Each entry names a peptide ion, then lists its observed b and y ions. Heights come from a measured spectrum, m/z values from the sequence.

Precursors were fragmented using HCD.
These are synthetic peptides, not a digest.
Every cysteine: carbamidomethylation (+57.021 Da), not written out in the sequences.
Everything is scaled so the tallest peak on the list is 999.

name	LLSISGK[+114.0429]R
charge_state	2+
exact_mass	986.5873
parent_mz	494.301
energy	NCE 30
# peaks
175.119;30 = y1
227.175;220 = b2
314.207;80 = b3
337.701;10 = y5²⁺
381.217;10 = y6²⁺
437.759;30 = y7²⁺
474.278;90 = y3
561.310;400 = y4
674.394;150 = y5
761.426;999 = y6
874.510;90 = y7

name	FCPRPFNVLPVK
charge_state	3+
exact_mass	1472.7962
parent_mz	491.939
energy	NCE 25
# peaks
147.113;20 = y1
308.106;120 = b2
343.234;50 = y3
583.856;999 = y10²⁺
663.871;80 = y11²⁺
913.551;10 = y8

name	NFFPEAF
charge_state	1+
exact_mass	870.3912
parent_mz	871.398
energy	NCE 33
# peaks
166.086;110 = y1
237.123;90 = y2
262.119;400 = b2
366.166;60 = y3
409.187;609 = b3
463.219;999 = y4
610.287;180 = y5

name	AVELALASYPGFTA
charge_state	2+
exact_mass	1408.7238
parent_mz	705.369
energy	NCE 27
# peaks
171.113;140 = b2
191.103;400 = y2
300.155;230 = b3
338.171;30 = y3
413.239;170 = b4
484.277;310 = b5
492.245;999 = y5
597.361;210 = b6
655.309;170 = y6
668.398;140 = b7
755.430;30 = b8
813.378;50 = y8
926.462;30 = y9

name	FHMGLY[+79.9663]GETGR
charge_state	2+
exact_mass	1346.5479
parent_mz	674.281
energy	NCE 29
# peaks
175.119;90 = y1
285.135;759 = b2
333.188;40 = y3
416.175;350 = b3
519.252;90 = y5
532.218;30 = y9²⁺
586.281;70 = b5
600.747;480 = y10²⁺
762.282;130 = y6
829.310;30 = b6
875.366;40 = y7
932.387;639 = y8
1063.428;999 = y9

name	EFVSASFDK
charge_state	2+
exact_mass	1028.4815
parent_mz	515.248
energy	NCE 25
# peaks
147.113;40 = y1
262.140;80 = y2
277.118;190 = b2
327.658;20 = y6²⁺
376.187;30 = b3
377.193;120 = y7²⁺
409.208;70 = y3
496.240;280 = y4
567.277;250 = y5
654.309;999 = y6
753.378;360 = y7
900.446;20 = y8

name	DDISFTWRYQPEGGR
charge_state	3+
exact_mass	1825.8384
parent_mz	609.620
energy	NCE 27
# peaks
175.119;10 = y1
231.061;100 = b2
258.132;30 = y5²⁺
289.162;20 = y3
344.145;70 = b3
431.177;50 = b4
481.744;40 = y8²⁺
515.257;140 = y5
574.783;130 = y9²⁺
625.307;290 = y10²⁺
643.316;10 = y6
698.841;360 = y11²⁺
742.357;999 = y12²⁺
798.900;140 = y13²⁺

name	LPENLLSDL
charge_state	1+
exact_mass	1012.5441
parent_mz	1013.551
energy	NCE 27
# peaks
211.144;60 = b2
340.187;50 = b3
454.230;699 = b4
567.314;999 = b5
680.398;509 = b6
767.430;130 = b7
882.457;460 = b8
900.467;200 = y8

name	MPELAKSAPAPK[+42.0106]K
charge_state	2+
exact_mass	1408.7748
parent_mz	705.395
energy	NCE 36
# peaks
147.113;260 = y1
229.101;70 = b2
317.218;999 = y2
358.143;350 = b3
414.271;799 = y3
471.227;80 = b4
485.308;40 = y4
526.827;30 = y10²⁺
542.264;110 = b5
582.361;689 = y5
639.874;190 = y12²⁺
653.398;150 = y6
740.430;230 = y7
868.525;200 = y8
939.562;250 = y9
996.518;70 = b10
1052.646;120 = y10
1181.689;100 = y11
1278.742;80 = y12

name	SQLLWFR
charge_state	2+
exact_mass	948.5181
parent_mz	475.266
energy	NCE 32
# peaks
175.119;110 = y1
216.098;749 = b2
311.179;20 = y4²⁺
322.187;120 = y2
329.182;160 = b3
442.266;10 = b4
508.267;420 = y3
621.351;599 = y4
734.435;999 = y5

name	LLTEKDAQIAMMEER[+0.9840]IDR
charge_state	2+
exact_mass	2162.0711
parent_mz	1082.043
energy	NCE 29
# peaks
175.119;879 = y1
227.175;649 = b2
290.146;460 = y2
328.223;180 = b3
403.230;559 = y3
457.266;430 = b4
585.361;220 = b5
700.388;859 = b6
771.425;569 = b7
818.400;230 = y6
899.483;709 = b8
949.441;470 = y7
1012.567;759 = b9
1080.481;649 = y8
1083.604;210 = b10
1151.518;999 = y9
1264.602;230 = y10
1578.725;200 = y13

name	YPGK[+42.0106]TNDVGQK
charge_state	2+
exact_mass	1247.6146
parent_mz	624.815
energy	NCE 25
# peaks
147.113;60 = y1
261.123;80 = b2
275.171;20 = y2
318.145;20 = b3
332.193;100 = y3
431.261;240 = y4
466.246;10 = y8²⁺
488.250;110 = b4
494.757;50 = y9²⁺
543.283;999 = y10²⁺
546.288;20 = y5
589.298;20 = b5
660.331;50 = y6
761.379;200 = y7
818.368;200 = b7
917.436;50 = b8
931.484;30 = y8
974.458;20 = b9
988.506;220 = y9
1085.559;40 = y10
1102.516;40 = b10

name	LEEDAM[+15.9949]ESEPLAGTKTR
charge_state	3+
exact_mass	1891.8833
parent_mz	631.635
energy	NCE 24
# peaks
243.134;420 = b2
281.669;10 = y5²⁺
317.188;20 = y6²⁺
372.177;60 = b3
422.256;150 = y8²⁺
486.777;20 = y9²⁺
487.203;40 = b4
530.293;80 = y10²⁺
558.241;30 = b5
562.331;60 = y5
594.815;140 = y11²⁺
633.368;50 = y6
668.332;200 = y12²⁺
703.851;200 = y13²⁺
705.276;20 = b6
761.364;300 = y14²⁺
825.886;999 = y15²⁺
834.319;20 = b7
843.505;100 = y8
890.407;210 = y16²⁺
1050.393;20 = b9
1059.579;10 = y10